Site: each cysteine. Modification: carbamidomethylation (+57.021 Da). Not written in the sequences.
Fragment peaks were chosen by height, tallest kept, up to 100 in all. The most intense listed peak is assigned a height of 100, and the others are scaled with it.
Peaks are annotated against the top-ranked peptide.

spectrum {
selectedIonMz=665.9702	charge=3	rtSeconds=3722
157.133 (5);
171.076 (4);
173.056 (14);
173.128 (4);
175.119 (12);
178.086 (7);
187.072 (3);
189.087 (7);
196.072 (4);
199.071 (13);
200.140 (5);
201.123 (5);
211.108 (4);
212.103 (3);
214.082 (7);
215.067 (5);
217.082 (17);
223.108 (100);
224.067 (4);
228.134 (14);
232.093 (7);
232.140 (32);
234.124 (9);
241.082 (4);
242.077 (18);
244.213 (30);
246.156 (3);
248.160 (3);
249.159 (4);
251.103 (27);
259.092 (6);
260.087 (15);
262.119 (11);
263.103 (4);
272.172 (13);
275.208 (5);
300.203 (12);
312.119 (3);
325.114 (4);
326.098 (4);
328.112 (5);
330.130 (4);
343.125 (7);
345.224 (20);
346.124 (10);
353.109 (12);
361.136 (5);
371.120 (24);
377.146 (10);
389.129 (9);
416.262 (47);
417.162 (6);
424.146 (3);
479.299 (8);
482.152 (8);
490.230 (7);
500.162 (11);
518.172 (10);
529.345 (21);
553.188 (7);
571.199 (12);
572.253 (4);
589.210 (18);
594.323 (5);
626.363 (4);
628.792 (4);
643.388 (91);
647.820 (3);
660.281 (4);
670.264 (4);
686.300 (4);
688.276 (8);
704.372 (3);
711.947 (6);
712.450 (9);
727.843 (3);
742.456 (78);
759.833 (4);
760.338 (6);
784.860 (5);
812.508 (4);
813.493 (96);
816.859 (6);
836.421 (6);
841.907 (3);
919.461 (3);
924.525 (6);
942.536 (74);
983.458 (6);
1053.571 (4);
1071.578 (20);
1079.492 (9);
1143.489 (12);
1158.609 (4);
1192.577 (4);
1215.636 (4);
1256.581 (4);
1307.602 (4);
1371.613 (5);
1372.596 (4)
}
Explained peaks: 223.108 -> a2, 251.103 -> b2, 275.208 -> y2, 479.299 -> y4, 572.253 -> y9 2+, 594.323 -> y5, 628.792 -> y10 2+, 660.281 -> precursor-NH3 3+, 686.300 -> y11 2+, 704.372 -> y6-H2O, 727.843 -> y12-CH4SO 2+, 759.833 -> y12 2+, 760.338 -> y12 2+ iso1, 784.860 -> y13-CH4SO 2+, 816.859 -> y13 2+, 836.421 -> y7, 919.461 -> y8-CH4SO, 983.458 -> y8, 1079.492 -> y9-CH4SO, 1143.489 -> y9, 1192.577 -> y10-CH4SO, 1256.581 -> y10, 1307.602 -> y11-CH4SO, 1371.613 -> y11
Interpretation: SYINFDICM(ox)NQDGFKK [99%]
Calculated monoisotopic mass: 1994.8866 Da | Mass error: +1.1 ppm | Intensity explained: 19% | Cleavages seen: 11 of 15 | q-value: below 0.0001 | From protein: Uncharacterized protein (EHI_107930, B1N4G5) | Residues: 112-127 | Observed mass: 1994.889 Da | Residues the ladder does not order: S1-Y2, N10-Q11, G13-F14

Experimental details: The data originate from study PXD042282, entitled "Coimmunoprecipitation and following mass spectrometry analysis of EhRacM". Organism(s): Entamoeba histolytica HM-1:IMSS. Experimental condition: strain: HM-1:IMSS; material: trophozoites; genotype: empty vector (pEhEx-HA mock); treatment: DSP crosslinking; medium: BIS medium; extract: anti-HA co-immunoprecipitation eluate. Digestion: trypsin. Measurements were performed with Orbitrap Fusion Lumos as the instrument.